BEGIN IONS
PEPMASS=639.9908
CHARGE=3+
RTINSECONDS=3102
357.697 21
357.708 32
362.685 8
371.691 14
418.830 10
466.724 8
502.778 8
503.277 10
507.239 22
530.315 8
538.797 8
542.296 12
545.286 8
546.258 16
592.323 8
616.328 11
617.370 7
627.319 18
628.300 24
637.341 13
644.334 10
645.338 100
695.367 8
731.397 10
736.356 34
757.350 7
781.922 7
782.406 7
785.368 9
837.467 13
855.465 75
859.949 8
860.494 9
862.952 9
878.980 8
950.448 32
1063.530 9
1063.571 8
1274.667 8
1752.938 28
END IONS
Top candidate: STKDNVPLIDVTQHGFF, probability 0.90
Modifications: none
Error: -6.6 ppm
Matched intensity: 43%
Cleavages seen: 8 of 16
Organism: Arabidopsis thaliana
Neutral mass: 1916.951 Da
Specificity: one end was not made by the enzyme
Labelled peaks: y4 = 507.239; y6 = 736.356; y8 = 950.448; y9 = 1063.530; y11²⁺ = 637.341; b5 = 546.258; b7²⁺ = 371.691; b8 = 855.465; b10²⁺ = 542.296; y8-H2O²⁺ = 466.724; b6-H2O = 627.319; b6-NH3 = 628.300; b7-H2O²⁺ = 362.685

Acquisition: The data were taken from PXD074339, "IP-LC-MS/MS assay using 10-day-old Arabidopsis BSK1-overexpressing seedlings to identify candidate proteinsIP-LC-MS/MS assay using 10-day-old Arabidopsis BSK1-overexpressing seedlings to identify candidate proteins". The sample analysed here came from Arabidopsis thaliana. Sample conditions: material: seedlings; time: 10 days; extract: anti-GFP immunoprecipitation. Proteins were cut into peptides with trypsin. Data were collected with CID fragmentation on timsTOF Pro.